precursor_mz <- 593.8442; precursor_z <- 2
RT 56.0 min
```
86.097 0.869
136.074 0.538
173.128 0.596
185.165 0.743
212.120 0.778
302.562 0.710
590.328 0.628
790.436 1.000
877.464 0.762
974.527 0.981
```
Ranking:
1. VLPSSLTSGVAR | fairly high, 90%
Modifications: none
Elemental formula: C51H91N15O17
Monoisotopic mass: 1185.6717 Da
Share of listed intensity explained: 66%
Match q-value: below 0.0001
Measured neutral mass: 1185.674 Da
Residues the ladder does not order: V1-L2, S5-L6, T7-R12
Peak assignments: 590.328 y6; 790.436 y8 +SL; 877.464 y9 +S; 974.527 y10 +P; 185.165 a2; 86.097 imm(L/I)

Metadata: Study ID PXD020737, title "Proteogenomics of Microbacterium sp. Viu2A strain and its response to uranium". The biological material was derived from Microbacterium sp. The sample: strain: Viu2A. Proteolytic enzyme: trypsin. Spectra from Q Exactive HF.